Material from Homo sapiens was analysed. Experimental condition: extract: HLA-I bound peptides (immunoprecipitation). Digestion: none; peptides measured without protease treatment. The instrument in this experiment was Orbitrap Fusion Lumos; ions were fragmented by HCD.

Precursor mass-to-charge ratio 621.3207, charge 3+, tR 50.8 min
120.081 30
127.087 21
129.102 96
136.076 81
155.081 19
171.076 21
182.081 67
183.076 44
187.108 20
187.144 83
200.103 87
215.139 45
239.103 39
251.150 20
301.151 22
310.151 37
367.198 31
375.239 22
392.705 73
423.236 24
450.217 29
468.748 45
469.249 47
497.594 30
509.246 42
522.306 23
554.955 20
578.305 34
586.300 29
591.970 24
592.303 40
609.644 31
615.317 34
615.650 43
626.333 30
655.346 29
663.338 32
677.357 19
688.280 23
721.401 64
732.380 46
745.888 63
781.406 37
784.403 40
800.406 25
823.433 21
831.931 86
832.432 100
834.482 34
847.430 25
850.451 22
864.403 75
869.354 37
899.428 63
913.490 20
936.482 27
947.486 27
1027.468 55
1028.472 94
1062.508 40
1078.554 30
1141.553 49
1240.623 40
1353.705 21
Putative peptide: AQTAHIVLEDGTKMKGY
How sure: secure, 99%
Other candidates: none
Modified residues: none
Formula: C81H132N22O26S
Calculated mass: 1860.9404 Da
Precursor mass error: -0.1 ppm
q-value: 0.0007
From protein: Carbamoyl-phosphate synthase [ammonia], mitochondrial (CPS1, P31327)
Residues: 43-59
Organism: Homo sapiens
Precursor neutral mass: 1860.940 Da
Order not fixed by the main ion series: A1-Q2, G11-T12, K13-M14
Explained peaks:
182.081 y1
239.103 y2
367.198 y3
626.333 y5
784.403 y7
392.705 y7(2+)
899.428 y8
450.217 y8(2+)
1028.472 y9
1141.553 y10
1240.623 y11
1353.705 y12
677.357 y12(2+)
745.888 y13(2+)
781.406 y14(2+)
831.931 y15(2+)
554.955 y15(3+)
200.103 b2
301.151 b3
509.246 b5
721.401 b7
834.482 b8
1078.554 b10
183.076 b2-NH3
832.432 b16-NH3(2+)
615.317 prec-H2O(3+)
615.650 prec-NH3(3+)
251.150 int HI
310.151 int TAH
423.236 int TAHI
136.076 immonium Y